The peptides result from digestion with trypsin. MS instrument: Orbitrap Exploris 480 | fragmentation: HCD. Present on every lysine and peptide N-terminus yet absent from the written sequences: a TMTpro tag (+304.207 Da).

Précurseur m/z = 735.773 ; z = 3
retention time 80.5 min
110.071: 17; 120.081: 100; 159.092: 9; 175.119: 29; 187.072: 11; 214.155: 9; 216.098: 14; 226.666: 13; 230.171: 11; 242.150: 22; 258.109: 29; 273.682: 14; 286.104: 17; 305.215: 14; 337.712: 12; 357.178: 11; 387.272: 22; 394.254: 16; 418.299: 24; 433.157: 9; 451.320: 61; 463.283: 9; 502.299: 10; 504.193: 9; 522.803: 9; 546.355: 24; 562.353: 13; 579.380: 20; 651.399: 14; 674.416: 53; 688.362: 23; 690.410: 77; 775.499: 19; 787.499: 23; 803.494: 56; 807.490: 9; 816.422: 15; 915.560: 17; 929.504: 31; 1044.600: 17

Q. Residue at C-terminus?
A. K, lysine.

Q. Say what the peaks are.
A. 451.320 -> y1 +K, 579.380 -> y2 +Q, 807.490 -> y4 +DL, 418.299 -> b1 +I, 546.355 -> b2 +Q, 674.416 -> b3 +Q, 787.499 -> b4 +L, 915.560 -> b5 +Q, 1044.600 -> b6 +E, 562.353 -> y2-NH3, 357.178 -> int LQD, 305.215 -> tag ion

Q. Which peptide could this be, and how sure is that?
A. IQQLQEILQDLQK [99%]

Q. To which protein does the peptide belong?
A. Ankycorbin (RAI14, Q9P0K7), residues 431 to 443.